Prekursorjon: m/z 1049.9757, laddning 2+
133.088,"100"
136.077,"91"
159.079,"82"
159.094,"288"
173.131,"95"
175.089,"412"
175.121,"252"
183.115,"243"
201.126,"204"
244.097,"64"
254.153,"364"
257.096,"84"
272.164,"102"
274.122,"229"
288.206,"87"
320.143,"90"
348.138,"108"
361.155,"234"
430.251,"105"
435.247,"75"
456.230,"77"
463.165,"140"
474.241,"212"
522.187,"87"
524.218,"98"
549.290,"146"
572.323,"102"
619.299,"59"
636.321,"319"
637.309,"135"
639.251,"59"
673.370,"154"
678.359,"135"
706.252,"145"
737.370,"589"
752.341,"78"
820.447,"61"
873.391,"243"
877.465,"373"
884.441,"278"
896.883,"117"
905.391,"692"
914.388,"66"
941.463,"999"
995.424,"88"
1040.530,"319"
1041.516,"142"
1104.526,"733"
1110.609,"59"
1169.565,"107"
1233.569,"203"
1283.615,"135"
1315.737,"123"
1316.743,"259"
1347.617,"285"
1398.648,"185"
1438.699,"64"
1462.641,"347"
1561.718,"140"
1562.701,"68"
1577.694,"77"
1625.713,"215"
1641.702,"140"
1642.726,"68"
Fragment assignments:
ion	m/z
y1	175.121
y2	288.206
y3	435.247
y4	549.290
y5	636.321
y6	737.370
y7	884.441
y8	941.463
y9	1104.526
y10	1233.569
y11	1347.617
y12	1462.641
y13	1625.713
b2	201.126
b3	272.164
b4	474.241
b5	637.309
b6	752.341
b8	995.424
y5-CH4SO	572.323
y6-CH4SO	673.370
y7-CH4SO	820.447
y8-CH4SO	877.465
y9-CH4SO	1040.530
y11-CH4SO	1283.615
y12-CH4SO	1398.648
y13-CH4SO	1561.718
y14-H2O^2+	905.391
b2-H2O	183.115
b3-H2O	254.153
b4-H2O	456.230
b5-H2O	619.299
a2	173.131
internal SA	159.079
internal NE	244.097
internal AW[Oxidation]	274.122
internal SAW[Oxidation]	361.155
internal YDNE	522.187
internal SAW[Oxidation]Y	524.218
Imm-Y	136.077
Imm-W	159.094
Ranking:
1) ISAW[Oxidation]YDNEYGFTSNM[Oxidation]IR - 90%
Modified residues: oxidation on W4 and oxidation on M15 | Calculated monoisotopic mass: 2097.9102 Da | Explained intensity: 77% | Bonds covered: 15 of 16 | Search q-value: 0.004 | Stretches of unproven order: I1-S2

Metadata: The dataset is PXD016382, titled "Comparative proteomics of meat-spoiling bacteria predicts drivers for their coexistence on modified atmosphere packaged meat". Conditions of this sample: material: bacterial cells; medium: meat simulation medium; time: exponential growth phase. Protease for the digest: trypsin. Instrument = Q Exactive HF-X; fragmentation = HCD.